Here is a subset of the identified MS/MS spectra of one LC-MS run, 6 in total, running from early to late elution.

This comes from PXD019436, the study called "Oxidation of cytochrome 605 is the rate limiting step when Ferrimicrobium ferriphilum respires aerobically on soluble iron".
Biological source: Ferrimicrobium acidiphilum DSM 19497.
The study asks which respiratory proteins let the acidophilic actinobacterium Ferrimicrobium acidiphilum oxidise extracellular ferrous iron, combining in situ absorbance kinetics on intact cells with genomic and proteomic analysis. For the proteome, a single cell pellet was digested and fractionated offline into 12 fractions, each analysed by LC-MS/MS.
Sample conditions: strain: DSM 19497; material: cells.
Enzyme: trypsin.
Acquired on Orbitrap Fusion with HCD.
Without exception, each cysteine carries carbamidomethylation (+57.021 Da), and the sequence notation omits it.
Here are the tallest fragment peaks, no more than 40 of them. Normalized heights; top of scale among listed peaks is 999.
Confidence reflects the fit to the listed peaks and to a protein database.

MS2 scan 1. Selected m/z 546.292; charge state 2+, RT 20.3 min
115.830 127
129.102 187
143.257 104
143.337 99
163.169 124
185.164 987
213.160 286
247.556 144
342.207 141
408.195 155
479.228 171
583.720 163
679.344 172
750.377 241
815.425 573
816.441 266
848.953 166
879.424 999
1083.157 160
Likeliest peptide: VIEATVNAM(+15.99)K
ID confidence: 0.90
Monoisotopic mass: 1090.5692 Da
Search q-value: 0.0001
Taxon: Ferrimicrobium acidiphilum
Order not fixed by the main ion series: V1-I2, T5-V6, N7-K10
Peak assignments: 479.228 = y(4); 679.344 = y(6); 750.377 = y(7); 879.424 = y(8); 213.160 = b(2); 129.102 = y(1)-H2O; 815.425 = y(8)-CH4SO; 185.164 = a(2)

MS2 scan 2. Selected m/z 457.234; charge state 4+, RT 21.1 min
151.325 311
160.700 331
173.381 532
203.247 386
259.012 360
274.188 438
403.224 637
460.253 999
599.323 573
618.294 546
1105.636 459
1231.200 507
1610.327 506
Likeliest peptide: RALEEAASHNSSIGEVR
ID confidence: 0.90
Monoisotopic mass: 1824.9078 Da
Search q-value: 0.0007
Taxon: Ferrimicrobium acidiphilum
Order not fixed by the main ion series: R1-E5, A6-I13, V16-R17
Peak assignments: 274.188 = y(2); 403.224 = y(3); 460.253 = y(4); 599.323 = b(5); 618.294 = b(12)-H2O²⁺

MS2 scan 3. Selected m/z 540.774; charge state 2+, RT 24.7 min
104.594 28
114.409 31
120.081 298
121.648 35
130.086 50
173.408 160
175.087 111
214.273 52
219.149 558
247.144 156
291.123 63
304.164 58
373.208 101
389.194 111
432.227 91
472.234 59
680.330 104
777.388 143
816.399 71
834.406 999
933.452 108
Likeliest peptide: FVGPETMATK
ID confidence: 0.90
Monoisotopic mass: 1079.5321 Da
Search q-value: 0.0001
Taxon: Ferrimicrobium acidiphilum
Order not fixed by the main ion series: F1-V2, E5-K10
Peak assignments: 680.330 = y(6); 777.388 = y(7); 389.194 = y(7)²⁺; 834.406 = y(8); 247.144 = b(2); 304.164 = b(3); 130.086 = y(1)-NH3; 432.227 = y(4)-H2O; 816.399 = y(8)-H2O; 219.149 = a(2); 120.081 = imm F

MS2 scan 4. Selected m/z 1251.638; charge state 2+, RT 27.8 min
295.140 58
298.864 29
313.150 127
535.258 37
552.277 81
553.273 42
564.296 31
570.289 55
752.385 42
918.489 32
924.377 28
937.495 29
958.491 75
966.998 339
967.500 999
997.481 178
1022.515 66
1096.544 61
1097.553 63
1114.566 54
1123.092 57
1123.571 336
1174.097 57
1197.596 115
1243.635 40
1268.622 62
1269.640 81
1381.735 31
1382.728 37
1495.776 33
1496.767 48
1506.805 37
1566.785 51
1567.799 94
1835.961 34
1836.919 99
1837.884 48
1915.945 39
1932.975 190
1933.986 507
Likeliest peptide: GVTPSQPPTAANLATVGSTSTSTGTAK
ID confidence: 0.90
Monoisotopic mass: 2501.2609 Da
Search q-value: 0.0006
Taxon: Ferrimicrobium acidiphilum
Order not fixed by the main ion series: G1-Q6, P8-A10, G17-T19, S20-T21, S22-K27
Peak assignments: 564.296 = y(6); 752.385 = y(8); 997.481 = y(11); 1096.544 = y(12); 1197.596 = y(13); 1268.622 = y(14); 1381.735 = y(15); 1495.776 = y(16); 1566.785 = y(17); 1835.961 = y(20); 918.489 = y(20)²⁺; 1932.975 = y(21); 966.998 = y(21)²⁺; 570.289 = b(6); 1915.945 = y(21)-NH3; 958.491 = y(21)-NH3²⁺; 1022.515 = y(22)-NH3²⁺; 1114.566 = y(24)-NH3²⁺; 552.277 = b(6)-H2O; 295.140 = int PSQ-H2O; 313.150 = int PSQ; 1097.553 = y(12) isotope; 1382.728 = y(15) isotope; 1567.799 = y(17) isotope

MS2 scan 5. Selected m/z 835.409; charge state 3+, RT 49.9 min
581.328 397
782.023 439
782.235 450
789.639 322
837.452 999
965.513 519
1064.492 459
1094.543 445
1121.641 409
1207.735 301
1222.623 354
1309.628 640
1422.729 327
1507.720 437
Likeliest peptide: AMGYSWLSSVLSGAEQGAQSSIFK
ID confidence: 0.90
Monoisotopic mass: 2503.2053 Da
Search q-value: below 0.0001
Taxon: Ferrimicrobium acidiphilum
Order not fixed by the main ion series: A1-V10, G13-A14, G17-Q19, S20-K24
Peak assignments: 581.328 = y(5); 837.452 = y(8); 965.513 = y(9); 1094.543 = y(10); 1222.623 = y(12); 1309.628 = y(13); 1422.729 = y(14); 1064.492 = b(10)-H2O

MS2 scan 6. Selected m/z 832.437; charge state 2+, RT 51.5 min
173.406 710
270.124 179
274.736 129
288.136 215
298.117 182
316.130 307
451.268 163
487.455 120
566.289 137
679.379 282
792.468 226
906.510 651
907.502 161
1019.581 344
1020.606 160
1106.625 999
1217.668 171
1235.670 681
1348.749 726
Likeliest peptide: EWLESLNLIDYLR
ID confidence: 0.99
Monoisotopic mass: 1662.8617 Da
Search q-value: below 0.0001
Taxon: Ferrimicrobium acidiphilum
Order not fixed by the main ion series: E1-W2, Y11-R13
Peak assignments: 451.268 = y(3); 566.289 = y(4); 679.379 = y(5); 792.468 = y(6); 906.510 = y(7); 1019.581 = y(8); 1106.625 = y(9); 1235.670 = y(10); 1348.749 = y(11); 316.130 = b(2); 1217.668 = y(10)-H2O; 298.117 = b(2)-H2O; 288.136 = a(2)